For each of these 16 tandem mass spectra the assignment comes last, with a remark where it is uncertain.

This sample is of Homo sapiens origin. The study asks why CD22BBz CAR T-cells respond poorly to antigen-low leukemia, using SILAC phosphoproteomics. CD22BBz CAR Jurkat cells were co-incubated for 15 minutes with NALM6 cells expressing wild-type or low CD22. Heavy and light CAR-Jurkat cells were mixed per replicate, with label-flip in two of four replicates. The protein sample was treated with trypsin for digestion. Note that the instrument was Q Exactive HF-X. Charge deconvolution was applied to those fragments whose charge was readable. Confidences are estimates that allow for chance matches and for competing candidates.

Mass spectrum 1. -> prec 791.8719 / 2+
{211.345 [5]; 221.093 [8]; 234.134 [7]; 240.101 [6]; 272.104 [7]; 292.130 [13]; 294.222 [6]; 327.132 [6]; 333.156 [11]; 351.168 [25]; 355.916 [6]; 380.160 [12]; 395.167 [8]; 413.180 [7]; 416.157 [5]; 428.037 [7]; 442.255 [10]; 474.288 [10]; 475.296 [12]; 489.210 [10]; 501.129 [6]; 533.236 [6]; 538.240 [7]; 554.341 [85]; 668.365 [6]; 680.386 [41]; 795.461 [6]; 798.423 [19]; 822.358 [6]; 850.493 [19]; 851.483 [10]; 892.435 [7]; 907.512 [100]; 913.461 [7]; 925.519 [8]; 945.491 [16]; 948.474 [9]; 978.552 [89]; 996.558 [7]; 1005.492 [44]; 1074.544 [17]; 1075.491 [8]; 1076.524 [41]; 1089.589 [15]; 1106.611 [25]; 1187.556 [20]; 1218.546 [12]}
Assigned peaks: y(2) 294.22; y(4) 554.34; y(8) 948.47; y(9) 1005.49; y(10) 1076.52; y(6)-H3PO4 680.39; y(8)-H3PO4 850.49; y(9)-H3PO4 907.51; y(10)-H3PO4 978.55; y(11)-H3PO4 1106.61; y(11)-NH3 1187.56; b(5)-H2O 489.21; internal-GY 221.09; internal-YQ 292.13
Best match: GTGYQAGGLGS(ph)PYLR(+6) (confident)
Taxon: Homo sapiens
Precursor neutral mass: 1581.729 Da

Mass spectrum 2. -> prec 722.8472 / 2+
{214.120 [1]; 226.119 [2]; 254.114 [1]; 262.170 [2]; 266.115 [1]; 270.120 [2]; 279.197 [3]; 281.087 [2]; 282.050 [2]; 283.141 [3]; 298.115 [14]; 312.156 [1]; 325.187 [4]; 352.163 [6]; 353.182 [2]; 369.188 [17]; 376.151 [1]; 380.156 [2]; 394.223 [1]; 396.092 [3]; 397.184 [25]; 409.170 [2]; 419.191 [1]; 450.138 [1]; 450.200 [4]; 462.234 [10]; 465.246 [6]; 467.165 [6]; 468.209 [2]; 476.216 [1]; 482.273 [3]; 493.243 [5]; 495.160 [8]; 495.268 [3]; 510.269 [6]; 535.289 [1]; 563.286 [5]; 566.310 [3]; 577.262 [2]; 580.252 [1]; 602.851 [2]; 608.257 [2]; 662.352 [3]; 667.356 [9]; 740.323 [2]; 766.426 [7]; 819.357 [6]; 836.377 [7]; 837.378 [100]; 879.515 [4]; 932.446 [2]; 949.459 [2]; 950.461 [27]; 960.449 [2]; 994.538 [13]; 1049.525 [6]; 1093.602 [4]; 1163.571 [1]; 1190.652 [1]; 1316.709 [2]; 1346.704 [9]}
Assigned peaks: y(2) 279.20; y(3) 394.22; y(4) 495.27; y(5) 566.31; y(6) 667.36; y(7) 766.43; y(8) 879.52; y(9) 994.54; y(10) 1093.60; y(11) 1190.65; y(2)-NH3 262.17; b(3)-H3PO4 254.11; b(4)-H3PO4 353.18; b(5)-H3PO4 468.21
Best match: SS(ph)PVDLVTATDQK(+4) (tentative) / S(ph)SPVDLVTATDQK(+4) (doubtful)
Positional isomers that this scan does not fully resolve.
Taxon: Homo sapiens
Precursor neutral mass: 1443.680 Da

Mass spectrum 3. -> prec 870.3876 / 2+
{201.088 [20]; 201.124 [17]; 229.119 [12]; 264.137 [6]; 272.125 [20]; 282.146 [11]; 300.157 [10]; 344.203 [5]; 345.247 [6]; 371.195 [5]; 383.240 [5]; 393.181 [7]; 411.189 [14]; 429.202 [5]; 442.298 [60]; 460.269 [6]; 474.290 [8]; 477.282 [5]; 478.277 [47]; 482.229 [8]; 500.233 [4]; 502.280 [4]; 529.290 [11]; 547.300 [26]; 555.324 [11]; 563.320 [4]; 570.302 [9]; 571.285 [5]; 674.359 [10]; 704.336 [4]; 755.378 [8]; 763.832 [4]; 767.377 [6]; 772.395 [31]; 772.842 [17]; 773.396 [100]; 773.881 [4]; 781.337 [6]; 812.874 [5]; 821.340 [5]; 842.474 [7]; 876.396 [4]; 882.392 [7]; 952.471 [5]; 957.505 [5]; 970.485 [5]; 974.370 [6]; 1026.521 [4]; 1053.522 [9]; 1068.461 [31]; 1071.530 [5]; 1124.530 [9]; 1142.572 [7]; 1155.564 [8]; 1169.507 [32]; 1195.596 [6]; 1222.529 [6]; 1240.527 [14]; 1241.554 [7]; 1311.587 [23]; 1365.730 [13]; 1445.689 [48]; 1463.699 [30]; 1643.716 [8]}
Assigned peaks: y(3) 345.25; y(4) 442.30; y(7) 767.38; y(8) 882.39; y(10) 1068.46; y(11) 1169.51; y(12) 1240.53; y(13) 1311.59; b(2) 229.12; b(3) 300.16; b(4) 429.20; b(5) 500.23; y(10)-H3PO4 970.49; y(11)-H3PO4 1071.53; y(12)-H3PO4 1142.57; y(12)-H2O 1222.53; b(3)-H2O 282.15; b(4)-H2O 411.19; b(5)-H2O 482.23; a(2) 201.12; internal-AEA 272.13; internal-VAEA 371.20
Best match: EVAEAATGEDASS(ph)PPPK(+4) (fairly confident) / EVAEAATGEDAS(ph)SPPPK(+4) (doubtful)
Positional isomers that this scan does not fully resolve.
Taxon: Homo sapiens
Precursor neutral mass: 1738.761 Da

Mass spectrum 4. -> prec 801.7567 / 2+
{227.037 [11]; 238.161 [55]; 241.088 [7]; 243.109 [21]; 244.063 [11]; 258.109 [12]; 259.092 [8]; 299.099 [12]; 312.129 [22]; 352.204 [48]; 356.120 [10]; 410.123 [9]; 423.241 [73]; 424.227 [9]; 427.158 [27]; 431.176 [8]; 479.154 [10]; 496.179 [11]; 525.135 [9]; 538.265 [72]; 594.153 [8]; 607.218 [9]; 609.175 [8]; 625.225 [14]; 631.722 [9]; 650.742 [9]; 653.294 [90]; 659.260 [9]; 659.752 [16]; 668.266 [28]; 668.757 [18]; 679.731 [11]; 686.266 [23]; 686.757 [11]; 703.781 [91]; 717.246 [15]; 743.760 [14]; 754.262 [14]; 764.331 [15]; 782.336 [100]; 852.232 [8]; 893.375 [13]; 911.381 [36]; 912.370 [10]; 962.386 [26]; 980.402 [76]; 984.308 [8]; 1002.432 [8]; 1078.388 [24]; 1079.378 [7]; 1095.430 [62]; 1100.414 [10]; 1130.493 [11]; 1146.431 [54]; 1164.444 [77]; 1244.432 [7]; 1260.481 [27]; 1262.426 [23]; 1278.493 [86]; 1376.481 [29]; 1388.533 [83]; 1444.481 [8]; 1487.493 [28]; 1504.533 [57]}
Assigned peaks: y(2) 238.16; y(3) 352.20; y(4) 423.24; y(5) 538.27; y(6) 653.29; y(7) 782.34; y(8) 911.38; y(9) 1078.39; b(3) 243.11; b(5) 525.14; y(7)-H2O 764.33; y(8)-H2O 893.38; y(9)-H3PO4 980.40; y(10)-H3PO4 1095.43; y(11)-H3PO4 1262.43; y(11)-H3PO4 2+ 631.72; y(12)-H3PO4 1376.48; y(13)-H3PO4 2+ 717.25; b(4)-H3PO4 312.13; b(5)-H3PO4 427.16; b(6)-H3PO4 594.15; internal-EE 259.09
Best match: AGNS(ph)DS(ph)EEDDANGR(+6) (confident)
Precursor neutral mass: 1601.499 Da

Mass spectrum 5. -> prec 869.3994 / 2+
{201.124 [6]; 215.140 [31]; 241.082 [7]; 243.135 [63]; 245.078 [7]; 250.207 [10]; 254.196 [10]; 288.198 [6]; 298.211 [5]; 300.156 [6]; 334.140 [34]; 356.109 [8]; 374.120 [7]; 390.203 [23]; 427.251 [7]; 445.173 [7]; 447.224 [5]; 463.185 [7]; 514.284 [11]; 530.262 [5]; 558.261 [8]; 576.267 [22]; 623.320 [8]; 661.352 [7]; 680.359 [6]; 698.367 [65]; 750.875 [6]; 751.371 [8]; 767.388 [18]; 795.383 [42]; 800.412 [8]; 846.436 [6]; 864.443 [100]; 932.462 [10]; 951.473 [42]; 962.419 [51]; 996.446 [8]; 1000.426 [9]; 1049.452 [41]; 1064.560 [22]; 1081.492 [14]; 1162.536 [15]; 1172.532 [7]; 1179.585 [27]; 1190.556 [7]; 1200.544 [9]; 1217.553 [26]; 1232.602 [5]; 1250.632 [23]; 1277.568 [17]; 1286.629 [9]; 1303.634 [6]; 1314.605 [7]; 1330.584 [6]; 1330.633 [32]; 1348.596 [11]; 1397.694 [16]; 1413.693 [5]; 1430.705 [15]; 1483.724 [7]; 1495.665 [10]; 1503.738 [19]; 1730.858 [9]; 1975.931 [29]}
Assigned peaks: y(3) 427.25; y(4) 514.28; y(6) 698.37; y(8) 962.42; y(9) 1049.45; y(10) 1162.54; y(11) 1277.57; y(12) 1348.60; y(13) 1495.67; b(2) 243.14; b(3) 390.20; b(5) 576.27; y(6)-H2O 680.36; y(7)-H3PO4 767.39; y(8)-H3PO4 864.44; y(9)-H3PO4 951.47; y(10)-H3PO4 1064.56; y(11)-H3PO4 1179.59; y(12)-H3PO4 1250.63; y(12)-H2O 1330.58; y(13)-H3PO4 1397.69; b(5)-H2O 558.26; a(2) 215.14; internal-LS 201.12; internal-ADL 300.16; internal-FAD 334.14; internal-FADL 447.22; internal-EFAD 463.19
Best match: IEFADLSPS(ph)PSSFEK(+4) (confident)
Taxon: Homo sapiens
Precursor neutral mass: 1736.784 Da

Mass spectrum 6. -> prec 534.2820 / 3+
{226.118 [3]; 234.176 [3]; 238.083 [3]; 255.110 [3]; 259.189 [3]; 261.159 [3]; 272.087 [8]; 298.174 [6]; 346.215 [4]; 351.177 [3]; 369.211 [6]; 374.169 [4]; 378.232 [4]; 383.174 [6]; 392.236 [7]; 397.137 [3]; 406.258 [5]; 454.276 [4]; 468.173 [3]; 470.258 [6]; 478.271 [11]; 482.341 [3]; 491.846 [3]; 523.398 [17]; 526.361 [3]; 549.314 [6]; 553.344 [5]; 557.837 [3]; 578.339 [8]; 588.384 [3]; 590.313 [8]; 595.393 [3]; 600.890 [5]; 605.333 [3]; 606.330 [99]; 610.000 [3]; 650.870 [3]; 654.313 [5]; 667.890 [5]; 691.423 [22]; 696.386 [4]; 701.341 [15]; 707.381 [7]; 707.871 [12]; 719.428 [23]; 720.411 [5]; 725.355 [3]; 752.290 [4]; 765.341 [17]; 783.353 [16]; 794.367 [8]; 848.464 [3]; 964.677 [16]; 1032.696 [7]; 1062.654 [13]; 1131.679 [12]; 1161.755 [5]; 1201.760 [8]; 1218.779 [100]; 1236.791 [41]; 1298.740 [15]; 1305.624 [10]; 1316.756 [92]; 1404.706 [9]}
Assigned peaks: y(4) 523.40; y(8) 1062.65; y(11) 2+ 667.89; y(8)-H3PO4 964.68; y(9)-H2O 1131.68; y(9)-H3PO4 2+ 526.36; y(11)-H3PO4 1236.79; y(11)-H2O 1316.76; b(3)-H3PO4 226.12; internal-SPL 298.17
Best match: S(ph)VGQSPLR(+6)S(ph)PLK(+4)R(+6) (doubtful) / SVGQS(ph)PLR(+6)S(ph)PLK(+4)R(+6) (doubtful) / S(ph)VGQS(ph)PLR(+6)SPLK(+4)R(+6) (doubtful)
Positional isomers that this scan does not fully resolve.
Precursor neutral mass: 1599.824 Da

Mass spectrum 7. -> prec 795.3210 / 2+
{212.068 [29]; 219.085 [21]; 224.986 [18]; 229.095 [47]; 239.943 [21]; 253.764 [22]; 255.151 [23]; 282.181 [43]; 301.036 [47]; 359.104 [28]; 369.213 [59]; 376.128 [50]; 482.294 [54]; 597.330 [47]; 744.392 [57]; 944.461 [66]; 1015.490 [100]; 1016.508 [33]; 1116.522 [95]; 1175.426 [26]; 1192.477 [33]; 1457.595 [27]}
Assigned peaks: y(2) 282.18; y(3) 369.21; y(4) 482.29; y(5) 597.33; y(6) 744.39; b(2) 229.10; b(3) 376.13; y(8)-H3PO4 944.46; y(9)-H3PO4 1015.49; y(10)-H3PO4 1116.52; y(12)-H2O 1457.60; b(2)-NH3 212.07; b(3)-NH3 359.10
Best match: NNM(ox)TAS(ph)MFDLSMK(+4) (confident)
Precursor neutral mass: 1588.627 Da

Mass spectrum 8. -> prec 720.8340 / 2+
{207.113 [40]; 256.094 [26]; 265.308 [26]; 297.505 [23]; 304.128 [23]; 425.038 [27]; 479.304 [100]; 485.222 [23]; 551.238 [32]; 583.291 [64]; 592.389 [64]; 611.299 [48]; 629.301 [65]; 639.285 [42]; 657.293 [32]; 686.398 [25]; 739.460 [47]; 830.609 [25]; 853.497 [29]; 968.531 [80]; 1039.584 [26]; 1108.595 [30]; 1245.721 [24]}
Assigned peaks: y(4) 479.30; y(5) 592.39; y(6) 739.46; y(7) 853.50; y(8) 968.53; y(10)-H3PO4 1108.60; b(3)-H3PO4 304.13; a(2) 207.11
Best match: SFS(ph)ADNFIGIQR(+6) (fairly confident) / S(ph)FSADNFIGIQR(+6) (doubtful)
Positional isomers that this scan does not fully resolve.
Taxon: Homo sapiens
Precursor neutral mass: 1439.653 Da

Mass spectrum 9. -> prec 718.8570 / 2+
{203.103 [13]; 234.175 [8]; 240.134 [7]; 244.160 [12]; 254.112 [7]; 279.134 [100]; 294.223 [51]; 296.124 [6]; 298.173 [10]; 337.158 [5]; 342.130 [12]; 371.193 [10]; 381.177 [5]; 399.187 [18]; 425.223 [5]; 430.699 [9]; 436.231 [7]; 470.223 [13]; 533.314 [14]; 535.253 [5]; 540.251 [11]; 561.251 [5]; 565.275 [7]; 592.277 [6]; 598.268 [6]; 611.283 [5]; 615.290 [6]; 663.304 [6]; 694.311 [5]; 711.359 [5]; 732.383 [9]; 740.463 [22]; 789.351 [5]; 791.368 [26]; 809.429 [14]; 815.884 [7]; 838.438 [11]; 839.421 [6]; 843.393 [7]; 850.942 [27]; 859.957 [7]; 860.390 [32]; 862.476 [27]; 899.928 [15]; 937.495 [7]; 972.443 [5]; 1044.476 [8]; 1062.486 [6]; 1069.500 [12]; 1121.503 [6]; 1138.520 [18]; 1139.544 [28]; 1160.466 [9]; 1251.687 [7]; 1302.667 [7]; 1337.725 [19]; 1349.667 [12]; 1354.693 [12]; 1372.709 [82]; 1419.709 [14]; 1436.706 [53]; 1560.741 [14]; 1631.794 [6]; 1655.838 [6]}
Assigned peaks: y(2) 298.17; b(3) 425.22; b(4) 540.25; b(5) 611.28; b(7) 809.43; b(8) 937.50; b(10) 1139.54; y(2)-CH4SO 234.18; precursor 1436.71
Best match: R(+6)FDDAVVQSDM(ox)K(+4) (leaning)
Precursor neutral mass: 1435.699 Da

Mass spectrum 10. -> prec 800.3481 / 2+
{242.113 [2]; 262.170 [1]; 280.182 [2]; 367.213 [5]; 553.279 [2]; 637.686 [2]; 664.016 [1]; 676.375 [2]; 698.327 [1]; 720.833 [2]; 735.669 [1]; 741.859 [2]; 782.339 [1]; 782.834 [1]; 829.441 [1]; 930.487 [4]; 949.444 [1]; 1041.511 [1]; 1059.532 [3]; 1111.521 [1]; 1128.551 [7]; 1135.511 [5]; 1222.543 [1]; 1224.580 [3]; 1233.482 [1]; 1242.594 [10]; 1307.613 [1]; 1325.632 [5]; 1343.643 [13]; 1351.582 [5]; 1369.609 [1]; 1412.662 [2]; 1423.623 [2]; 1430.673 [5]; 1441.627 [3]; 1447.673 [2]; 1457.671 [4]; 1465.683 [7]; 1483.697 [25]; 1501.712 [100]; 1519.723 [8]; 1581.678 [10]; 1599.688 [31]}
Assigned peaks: y(2) 280.18; y(3) 367.21; y(5) 553.28; y(7) 829.44; y(8) 930.49; y(9) 1059.53; y(12) 1441.63; b(11) 1233.48; y(2)-H2O 262.17; y(9)-H2O 1041.51; y(10)-H3PO4 1128.55; y(11)-H3PO4 1242.59; y(12)-H3PO4 1343.64; y(12)-H2O 1423.62; y(13)-H3PO4 1430.67; b(3)-H2O 242.11; b(9)-H3PO4 949.44; b(11)-H3PO4 1135.51; b(12)-H3PO4 1222.54; b(13)-H3PO4 1351.58; precursor 1599.69
Best match: ASTNS(ph)ETNR(+6)GESEK(+4) (fairly confident) / AST(ph)NSETNR(+6)GESEK(+4) (doubtful)
Positional isomers that this scan does not fully resolve.
Taxon: Homo sapiens
Precursor neutral mass: 1598.682 Da

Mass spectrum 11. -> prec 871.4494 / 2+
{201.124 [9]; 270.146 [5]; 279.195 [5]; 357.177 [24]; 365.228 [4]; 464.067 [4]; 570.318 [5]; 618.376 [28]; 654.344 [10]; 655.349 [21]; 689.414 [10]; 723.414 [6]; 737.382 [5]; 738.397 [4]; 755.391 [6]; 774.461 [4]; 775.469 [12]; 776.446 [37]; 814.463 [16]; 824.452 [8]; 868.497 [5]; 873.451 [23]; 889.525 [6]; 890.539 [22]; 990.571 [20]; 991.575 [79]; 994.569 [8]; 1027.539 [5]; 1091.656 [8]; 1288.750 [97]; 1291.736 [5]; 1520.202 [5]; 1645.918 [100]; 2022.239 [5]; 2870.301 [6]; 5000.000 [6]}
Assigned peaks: y(3) 279.20; y(6) 618.38; y(7) 689.41; y(8) 776.45; y(9) 889.53; y(10) 990.57; b(2) 201.12; b(3)-H2O 270.15; b(4)-H3PO4 357.18; b(7)-H3PO4 654.34; b(8)-H3PO4 755.39
Best match: SLSS(ph)PTVTLSAPLEGAK(+4) (leaning) / SLS(ph)SPTVTLSAPLEGAK(+4) (doubtful) / SLSSPT(ph)VTLSAPLEGAK(+4) (doubtful)
Positional isomers that this scan does not fully resolve.
Taxon: Homo sapiens
Precursor neutral mass: 1740.884 Da

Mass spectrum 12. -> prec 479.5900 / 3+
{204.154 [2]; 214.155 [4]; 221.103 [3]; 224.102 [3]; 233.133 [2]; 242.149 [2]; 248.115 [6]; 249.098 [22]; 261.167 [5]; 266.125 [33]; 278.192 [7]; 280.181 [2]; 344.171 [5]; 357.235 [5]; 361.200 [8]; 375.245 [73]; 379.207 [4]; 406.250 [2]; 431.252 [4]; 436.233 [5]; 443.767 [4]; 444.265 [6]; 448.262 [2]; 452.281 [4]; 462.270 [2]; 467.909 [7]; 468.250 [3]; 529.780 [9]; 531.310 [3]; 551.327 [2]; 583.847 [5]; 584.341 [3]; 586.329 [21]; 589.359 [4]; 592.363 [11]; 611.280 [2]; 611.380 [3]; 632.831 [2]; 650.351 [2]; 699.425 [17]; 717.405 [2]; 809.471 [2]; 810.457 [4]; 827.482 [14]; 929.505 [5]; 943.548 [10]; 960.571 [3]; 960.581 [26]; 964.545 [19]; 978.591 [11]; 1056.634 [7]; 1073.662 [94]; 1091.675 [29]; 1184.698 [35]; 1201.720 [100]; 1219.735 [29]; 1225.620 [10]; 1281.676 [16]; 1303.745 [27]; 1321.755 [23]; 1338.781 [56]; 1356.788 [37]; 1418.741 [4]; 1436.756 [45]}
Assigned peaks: y(2) 278.19; y(3) 375.25; y(9) 2+ 529.78; y(10) 2+ 586.33; y(11) 2+ 650.35; b(2) 266.13; b(3) 379.21; b(4) 436.23; b(8) 2+ 448.26; y(2)-NH3 261.17; y(3)-H2O 357.24; y(4)-H3PO4 444.27; y(5)-NH3 2+ 344.17; y(8)-H3PO4 2+ 452.28; y(9)-H3PO4 960.58; y(10)-H3PO4 1073.66; y(11)-H3PO4 1201.72; y(11)-H2O 1281.68; b(2)-H2O 248.12; b(2)-NH3 249.10; b(3)-H2O 361.20; b(9)-H3PO4 964.55; b(10)-H3PO4 2+ 531.31; precursor 1436.76; internal-QL-CO 214.16; internal-QL 242.15
Best match: HQLGPSLR(+6)S(ph)PPR(+6) (fairly confident)
Taxon: Homo sapiens
Precursor neutral mass: 1435.748 Da

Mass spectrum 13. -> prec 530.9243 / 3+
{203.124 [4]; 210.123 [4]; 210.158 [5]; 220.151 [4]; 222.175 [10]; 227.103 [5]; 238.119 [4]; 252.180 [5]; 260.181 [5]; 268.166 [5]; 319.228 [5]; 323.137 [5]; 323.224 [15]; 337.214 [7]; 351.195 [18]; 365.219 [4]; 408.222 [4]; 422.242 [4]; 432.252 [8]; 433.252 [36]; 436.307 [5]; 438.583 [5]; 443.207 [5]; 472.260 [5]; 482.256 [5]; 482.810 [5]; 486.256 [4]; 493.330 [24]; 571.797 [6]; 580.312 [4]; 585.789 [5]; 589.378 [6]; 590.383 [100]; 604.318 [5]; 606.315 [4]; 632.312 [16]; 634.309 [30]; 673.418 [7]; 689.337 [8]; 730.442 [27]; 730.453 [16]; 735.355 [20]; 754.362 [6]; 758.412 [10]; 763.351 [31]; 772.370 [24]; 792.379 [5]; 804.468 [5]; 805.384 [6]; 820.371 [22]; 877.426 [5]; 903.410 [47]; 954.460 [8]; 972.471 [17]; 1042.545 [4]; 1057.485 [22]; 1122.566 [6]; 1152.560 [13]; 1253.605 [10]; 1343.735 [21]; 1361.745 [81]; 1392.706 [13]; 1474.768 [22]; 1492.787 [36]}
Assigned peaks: y(2) 222.18; y(3) 323.22; y(4) 436.31; y(5) 493.33; y(6) 590.38; b(3) 351.20; b(6) 634.31; b(7) 763.35; b(8) 820.37; y(7)-H3PO4 673.42; y(7)-H3PO4 2+ 337.21; y(8)-H3PO4 730.44; y(14)-H3PO4 1361.75; b(9)-H3PO4 903.41; b(11)-H3PO4 1057.49; b(12)-H3PO4 2+ 585.79; a(6) 606.32; a(7) 735.36; a(8) 792.38; internal-GR(+6) 220.15; internal-PE 227.10; internal-R(+6)P 260.18; internal-PGL 268.17
Best match: MGR(+6)PEGEGT(ph)PGLTAK(+4) (confident)
Taxon: Homo sapiens
Precursor neutral mass: 1589.751 Da

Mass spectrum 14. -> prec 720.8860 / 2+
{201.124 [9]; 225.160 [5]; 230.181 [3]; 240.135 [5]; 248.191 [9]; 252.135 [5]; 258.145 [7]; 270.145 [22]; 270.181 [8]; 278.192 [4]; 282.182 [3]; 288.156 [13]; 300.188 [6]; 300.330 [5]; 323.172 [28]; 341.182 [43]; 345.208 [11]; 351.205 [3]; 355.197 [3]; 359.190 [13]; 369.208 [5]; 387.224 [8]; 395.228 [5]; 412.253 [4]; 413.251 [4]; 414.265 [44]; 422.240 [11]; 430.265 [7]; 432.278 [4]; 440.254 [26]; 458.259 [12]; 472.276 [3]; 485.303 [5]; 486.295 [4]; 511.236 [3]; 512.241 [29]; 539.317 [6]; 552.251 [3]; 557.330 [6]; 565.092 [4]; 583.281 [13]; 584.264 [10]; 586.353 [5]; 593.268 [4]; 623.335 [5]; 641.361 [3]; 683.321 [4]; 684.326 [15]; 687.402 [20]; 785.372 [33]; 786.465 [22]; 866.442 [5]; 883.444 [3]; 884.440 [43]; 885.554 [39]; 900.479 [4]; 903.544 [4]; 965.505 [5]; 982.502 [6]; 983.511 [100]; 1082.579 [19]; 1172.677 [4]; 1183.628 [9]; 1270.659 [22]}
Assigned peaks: y(2) 248.19; y(4) 512.24; y(5) 583.28; y(6) 684.33; y(7) 785.37; y(8) 884.44; y(9) 983.51; y(10) 1082.58; y(11) 1183.63; y(12) 1270.66; b(3) 258.15; b(4) 359.19; b(5) 458.26; b(6) 557.33; y(2)-H2O 230.18; y(4)-H3PO4 414.27; y(5)-H3PO4 485.30; y(6)-H3PO4 586.35; y(7)-H3PO4 687.40; y(8)-H3PO4 786.47; y(9)-H2O 965.51; y(12)-H3PO4 1172.68; b(3)-H2O 240.14; b(4)-H2O 341.18; b(5)-H2O 440.25; b(6)-H2O 539.32; a(5) 430.27; internal-TV 201.12; internal-TAP-H2O 252.14; internal-TAP 270.15; internal-VST 288.16; internal-VSTV 387.22
Best match: AVSTVVVTTAPS(ph)PK(+4) (confident)
Taxon: Homo sapiens
Precursor neutral mass: 1439.757 Da

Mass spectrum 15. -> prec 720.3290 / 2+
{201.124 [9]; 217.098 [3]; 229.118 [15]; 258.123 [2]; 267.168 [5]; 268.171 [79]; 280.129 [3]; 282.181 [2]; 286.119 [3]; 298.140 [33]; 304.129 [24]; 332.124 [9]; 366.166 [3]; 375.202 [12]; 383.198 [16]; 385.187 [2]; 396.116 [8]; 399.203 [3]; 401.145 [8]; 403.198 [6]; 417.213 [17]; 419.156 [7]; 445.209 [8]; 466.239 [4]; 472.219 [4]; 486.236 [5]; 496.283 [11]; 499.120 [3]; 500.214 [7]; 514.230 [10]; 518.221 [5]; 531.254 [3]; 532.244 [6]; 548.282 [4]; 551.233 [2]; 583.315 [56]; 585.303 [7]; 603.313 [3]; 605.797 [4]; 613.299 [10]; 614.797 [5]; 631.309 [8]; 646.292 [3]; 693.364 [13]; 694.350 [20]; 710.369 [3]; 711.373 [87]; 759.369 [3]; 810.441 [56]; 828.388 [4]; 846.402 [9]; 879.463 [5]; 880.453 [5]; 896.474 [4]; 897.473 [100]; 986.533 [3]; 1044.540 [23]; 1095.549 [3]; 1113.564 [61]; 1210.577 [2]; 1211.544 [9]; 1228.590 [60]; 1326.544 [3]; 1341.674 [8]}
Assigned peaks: y(2) 268.17; y(3) 383.20; y(4) 496.28; y(5) 583.32; y(6) 711.37; y(7) 810.44; y(8) 897.47; y(9) 1044.54; y(10) 1211.54; b(2) 229.12; b(3) 396.12; y(6)-H2O 693.36; y(6)-NH3 694.35; y(8)-H2O 879.46; y(8)-NH3 880.45; y(10)-H3PO4 1113.56; y(11)-H3PO4 1228.59; y(11)-H3PO4 2+ 614.80; b(3)-H3PO4 298.14; b(4)-H3PO4 445.21; b(5)-H3PO4 532.24; b(6)-H3PO4 631.31; b(7)-H3PO4 759.37; b(8)-H3PO4 846.40; a(2) 201.12
Best match: IDS(ph)FSVQSLDSR(+6) (confident)
Taxon: Homo sapiens
Precursor neutral mass: 1438.643 Da

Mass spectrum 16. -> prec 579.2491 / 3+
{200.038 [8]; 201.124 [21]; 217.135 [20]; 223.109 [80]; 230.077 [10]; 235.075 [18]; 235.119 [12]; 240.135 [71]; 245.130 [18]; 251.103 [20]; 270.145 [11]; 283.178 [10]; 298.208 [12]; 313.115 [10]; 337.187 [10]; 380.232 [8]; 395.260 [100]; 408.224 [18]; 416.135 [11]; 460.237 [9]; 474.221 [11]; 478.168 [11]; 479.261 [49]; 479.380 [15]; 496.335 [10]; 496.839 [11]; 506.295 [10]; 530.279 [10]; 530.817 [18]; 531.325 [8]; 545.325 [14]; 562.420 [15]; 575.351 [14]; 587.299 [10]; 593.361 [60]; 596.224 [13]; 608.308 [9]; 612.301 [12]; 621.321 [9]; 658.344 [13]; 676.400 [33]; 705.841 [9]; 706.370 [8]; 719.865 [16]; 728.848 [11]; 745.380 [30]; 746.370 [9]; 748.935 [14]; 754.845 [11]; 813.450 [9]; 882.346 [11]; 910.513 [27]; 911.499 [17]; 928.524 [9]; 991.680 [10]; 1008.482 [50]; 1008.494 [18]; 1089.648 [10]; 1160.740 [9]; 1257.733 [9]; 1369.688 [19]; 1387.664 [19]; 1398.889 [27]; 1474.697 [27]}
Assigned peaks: y(2) 298.21; y(3) 395.26; y(5) 593.36; y(8) 1008.48; b(2) 251.10; y(5)-H2O 575.35; y(6)-H3PO4 676.40; y(7)-H3PO4 813.45; y(8)-H3PO4 910.51; y(12)-H3PO4 1387.66; y(13)-H3PO4 1474.70; a(2) 223.11; internal-PHT(ph) 416.14
Best match: YSM(ox)DNTPHT(ph)PTPFK(+4) (fairly confident) / YSM(ox)DNT(ph)PHTPTPFK(+4) (doubtful)
Positional isomers that this scan does not fully resolve.
Taxon: Homo sapiens
Precursor neutral mass: 1734.725 Da